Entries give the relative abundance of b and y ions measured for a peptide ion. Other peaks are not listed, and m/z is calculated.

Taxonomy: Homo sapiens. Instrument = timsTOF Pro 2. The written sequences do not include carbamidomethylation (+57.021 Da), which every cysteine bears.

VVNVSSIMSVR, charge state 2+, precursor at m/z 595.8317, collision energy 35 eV
199.144   33.1 [b2+]; 274.187   18.7 [y2+]; 313.187   36.9 [b3+]; 361.219   18.7 [y3+]
412.255   14.9 [b4+]; 492.260   29.5 [y4+]; 499.287   6.8 [b5+]; 605.344   25.8 [y5+]
692.376   30.8 [y6+]; 779.408   100.0 [y7+]; 878.476   29.5 [y8+]; 992.519   71.7 [y9+]
1091.588   15.9 [y10+]

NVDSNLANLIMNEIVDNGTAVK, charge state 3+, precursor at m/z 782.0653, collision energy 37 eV
329.146   36.4 [b3+]; 530.221   36.4 [b5+]; 589.330   33.9 [y6+]; 643.305   56.2 [b6+]
704.357   84.3 [y7+]; 714.342   28.1 [b7+]; 803.426   100.0 [y8+]; 828.385   36.4 [b8+]
916.510   20.7 [y9+]; 941.469   38.0 [b9+]; 1045.552   57.9 [y10+]; 1054.553   34.7 [b10+]
1159.595   16.5 [y11+]; 1185.593   8.3 [b11+]; 1290.636   33.1 [y12+]

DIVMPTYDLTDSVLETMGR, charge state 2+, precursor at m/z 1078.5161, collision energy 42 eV
229.118   51.6 [b2+]; 328.187   100.0 [b3+]; 363.181   13.0 [y3+]; 459.227   24.0 [b4+]
464.229   26.6 [y4+]; 593.271   67.2 [y5+]; 657.328   45.3 [b6+]; 706.355   24.0 [y6+]
820.391   32.8 [b7+]; 892.456   34.9 [y8+]; 935.418   29.7 [b8+]; 1007.483   15.6 [y9+]
1108.530   26.6 [y10+]; 1149.550   19.8 [b10+]; 1499.705   12.0 [y13+]; 1563.761   13.0 [b14+]
1697.805   14.1 [y15+]

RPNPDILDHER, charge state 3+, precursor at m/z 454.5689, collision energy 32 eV
254.161   75.2 [b2+]; 368.204   86.7 [b3+]; 441.220   100.0 [y3+]; 556.247   99.0 [y4+]
580.284   71.4 [b5+]; 669.331   81.9 [y5+]; 693.368   42.8 [b6+]; 782.416   11.4 [y6+]
921.479   50.5 [b8+]; 994.495   60.0 [y8+]

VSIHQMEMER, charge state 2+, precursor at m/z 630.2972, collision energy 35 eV
435.202   14.4 [y3+]; 437.251   28.0 [b4+]; 564.245   14.8 [y4+]; 565.309   18.6 [b5+]
695.285   100.0 [y5+]; 696.350   18.9 [b6+]; 823.344   58.0 [y6+]; 825.392   19.3 [b7+]
960.403   74.2 [y7+]; 1073.487   11.4 [y8+]; 1160.519   8.3 [y9+]

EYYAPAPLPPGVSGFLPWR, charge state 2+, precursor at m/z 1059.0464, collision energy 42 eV
293.113   86.1 [b2+]; 456.177   82.4 [b3+]; 527.214   55.6 [b4+]; 624.266   29.6 [b5+]
695.304   54.6 [b6+]; 775.425   61.1 [y6+]; 792.356   11.1 [b7+]; 862.457   55.6 [y7+]
905.440   47.2 [b8+]; 961.525   53.7 [y8+]; 1018.547   36.1 [y9+]; 1099.546   41.7 [b10+]
1115.600   25.9 [y10+]; 1156.567   36.1 [b11+]; 1212.652   100.0 [y11+]; 1255.636   42.6 [b12+]
1342.668   27.8 [b13+]; 1422.789   8.3 [y13+]

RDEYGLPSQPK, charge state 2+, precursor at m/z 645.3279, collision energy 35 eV
401.178   47.1 [b3+]; 556.309   41.4 [y5+]; 734.347   88.6 [b6+]; 831.400   100.0 [b7+]
1018.520   61.4 [y9+]; 1046.490   82.9 [b9+]

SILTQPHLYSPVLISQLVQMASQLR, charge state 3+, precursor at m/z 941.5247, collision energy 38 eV
288.203   55.0 [y2+]; 415.255   48.3 [b4+]; 416.262   29.2 [y3+]; 503.294   100.0 [y4+]
543.314   27.8 [b5+]; 574.331   26.5 [y5+]; 630.840   54.3 [y11++]; 640.366   26.5 [b6+]
668.867   43.7 [b12++]; 687.382   55.6 [y12++]; 705.371   31.8 [y6+]; 725.409   56.3 [b13++]
781.951   60.9 [b14++]; 825.467   50.3 [b15++]; 833.430   35.1 [y7+]; 841.985   11.9 [y15++]
890.509   45.0 [b8+]; 932.498   25.8 [y8+]; 946.038   37.7 [b17++]; 995.572   35.1 [b18++]
1045.582   39.7 [y9+]; 1053.573   41.1 [b9+]; 1059.602   33.1 [b19++]; 1125.122   43.7 [b20++]
1140.605   25.2 [b10+]; 1140.630   29.8 [y20++]; 1160.640   37.1 [b21++]; 1173.641   43.0 [y10+]
1204.156   27.1 [b22++]; 1204.660   15.2 [y21++]; 1260.673   29.2 [y11+]; 1311.725   26.5 [y23++]
1336.726   27.1 [b12+]; 1373.757   35.1 [y12+]; 1449.810   25.2 [b13+]; 1562.894   11.9 [b14+]

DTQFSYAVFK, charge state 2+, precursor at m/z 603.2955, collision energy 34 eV
294.181   92.0 [y2+]; 464.287   90.7 [y4+]; 627.350   56.0 [y5+]; 714.382   100.0 [y6+]
861.451   68.0 [y7+]; 989.509   32.0 [y8+]

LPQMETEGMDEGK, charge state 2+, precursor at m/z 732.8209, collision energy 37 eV
333.177   25.3 [y3+]; 339.203   100.0 [b3+]; 448.204   73.7 [y4+]; 599.286   22.1 [b5+]
636.266   44.2 [y6+]; 700.333   53.7 [b6+]; 765.308   51.6 [y7+]; 866.356   87.4 [y8+]
995.399   49.5 [y9+]; 1017.438   34.7 [b9+]; 1126.439   25.3 [y10+]; 1254.498   82.1 [y11+]
1261.508   27.4 [b11+]

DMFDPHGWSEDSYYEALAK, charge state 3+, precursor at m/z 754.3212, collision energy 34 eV
247.075   47.9 [b2+]; 331.234   43.7 [y3+]; 402.271   47.9 [y4+]; 472.740   90.8 [y8++]
509.170   73.9 [b4+]; 531.314   60.5 [y5+]; 638.291   89.9 [y11++]; 694.377   82.4 [y6+]
800.303   7.6 [b7+]; 828.370   19.3 [y14++]; 857.440   53.8 [y7+]; 876.897   47.1 [y15++]
934.410   52.9 [y16++]; 944.472   27.7 [y8+]; 1007.945   100.0 [y17++]; 1059.499   38.6 [y9+]
1073.415   42.8 [b9+]; 1188.542   17.7 [y10+]; 1317.484   35.3 [b11+]; 1404.516   47.9 [b12+]

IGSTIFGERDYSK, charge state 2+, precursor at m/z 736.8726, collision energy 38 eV
359.193   96.7 [b4+]; 397.208   66.1 [y3+]; 619.345   58.7 [b6+]; 668.336   40.5 [y5+]
854.400   43.8 [y7+]; 1001.469   100.0 [y8+]; 1076.537   36.4 [b10+]; 1114.553   42.1 [y9+]
1239.600   60.4 [b11+]; 1359.654   29.8 [y12+]

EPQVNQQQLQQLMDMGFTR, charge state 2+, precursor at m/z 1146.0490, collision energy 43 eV
276.167   71.0 [y2+]; 480.257   35.5 [y4+]; 568.273   80.3 [b5+]; 611.297   100.0 [y5+]
726.324   26.3 [y6+]; 857.364   90.8 [y7+]; 970.448   27.6 [y8+]; 1098.507   60.5 [y9+]
1226.566   63.1 [y10+]; 1321.650   13.2 [b11+]; 1595.767   93.4 [y13+]